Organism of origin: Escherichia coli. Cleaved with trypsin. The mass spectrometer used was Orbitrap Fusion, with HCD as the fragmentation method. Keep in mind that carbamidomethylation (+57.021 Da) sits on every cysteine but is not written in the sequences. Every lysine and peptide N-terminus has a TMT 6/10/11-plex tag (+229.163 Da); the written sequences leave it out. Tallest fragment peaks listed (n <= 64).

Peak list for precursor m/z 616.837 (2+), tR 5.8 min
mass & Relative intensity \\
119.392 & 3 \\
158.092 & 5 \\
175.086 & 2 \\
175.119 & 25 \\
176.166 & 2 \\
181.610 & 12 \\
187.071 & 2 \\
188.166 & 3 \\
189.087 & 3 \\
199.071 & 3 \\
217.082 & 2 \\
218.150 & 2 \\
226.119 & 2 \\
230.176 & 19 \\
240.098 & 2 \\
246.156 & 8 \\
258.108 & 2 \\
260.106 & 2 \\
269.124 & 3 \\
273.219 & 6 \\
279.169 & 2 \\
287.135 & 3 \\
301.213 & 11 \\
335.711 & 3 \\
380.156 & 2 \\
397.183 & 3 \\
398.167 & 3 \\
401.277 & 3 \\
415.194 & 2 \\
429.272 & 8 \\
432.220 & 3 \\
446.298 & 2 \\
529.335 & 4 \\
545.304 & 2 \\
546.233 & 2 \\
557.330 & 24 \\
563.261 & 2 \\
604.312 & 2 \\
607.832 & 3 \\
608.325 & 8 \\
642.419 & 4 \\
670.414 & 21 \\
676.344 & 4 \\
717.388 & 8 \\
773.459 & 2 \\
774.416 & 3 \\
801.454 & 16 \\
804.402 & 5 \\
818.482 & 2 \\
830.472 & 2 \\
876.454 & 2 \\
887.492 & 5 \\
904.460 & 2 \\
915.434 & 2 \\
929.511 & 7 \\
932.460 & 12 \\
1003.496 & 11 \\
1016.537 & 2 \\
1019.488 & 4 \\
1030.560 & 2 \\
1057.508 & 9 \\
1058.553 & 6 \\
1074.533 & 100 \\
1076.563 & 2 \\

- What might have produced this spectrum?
  AQQLMQER
Estimated probability: 99%
Other candidates: n/a

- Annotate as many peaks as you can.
  175.119 -> y_1 | 557.330 -> b_3 | 670.414 -> b_4 | 801.454 -> b_5 | 932.460 -> y_7 | 429.272 -> b_2 | 608.325 -> precursor-NH3 2+ | 929.511 -> b_6 | 1058.553 -> b_7 | 804.402 -> y_6 | 158.092 -> y_1-NH3 | 529.335 -> a_3 | 642.419 -> a_4 | 676.344 -> y_5 | 287.135 -> y_2-NH3 | 607.832 -> precursor-H2O 2+ | 401.277 -> a_2 | 432.220 -> y_3 | 563.261 -> y_4 | 415.194 -> y_3-NH3 | 1030.560 -> a_7 | 915.434 -> y_7-NH3 | 546.233 -> y_4-NH3 | 773.459 -> a_5

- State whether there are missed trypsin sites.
  None were missed.